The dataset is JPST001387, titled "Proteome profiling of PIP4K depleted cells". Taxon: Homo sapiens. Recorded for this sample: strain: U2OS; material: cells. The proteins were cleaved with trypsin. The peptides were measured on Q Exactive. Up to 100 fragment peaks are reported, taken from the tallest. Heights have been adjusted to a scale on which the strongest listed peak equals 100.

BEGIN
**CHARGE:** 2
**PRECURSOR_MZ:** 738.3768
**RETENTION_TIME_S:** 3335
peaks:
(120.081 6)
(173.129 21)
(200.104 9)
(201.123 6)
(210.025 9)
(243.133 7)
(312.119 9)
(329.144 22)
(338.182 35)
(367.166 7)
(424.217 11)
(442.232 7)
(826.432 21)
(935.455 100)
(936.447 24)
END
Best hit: QAELVPATVNDYR
Confidence: high, 90%
Molecular formula: C64H102N18O22; From protein: Small subunit processome component 20 homolog (UTP20, O75691); Residues: 681-693; Protein's organism: Homo sapiens; Measured neutral mass: 1474.739 Da; Order taken from the database: Q1-A2, P6-D11, Y12-R13
Fragment ions: 173.13 = int. TV-28; 200.10 = b2; 201.12 = int. TV; 243.13 = int. EL; 312.12 = b3-17; 329.14 = b3; 338.18 = y2; 424.22 = b4-18; 442.23 = b4; 935.46 = y8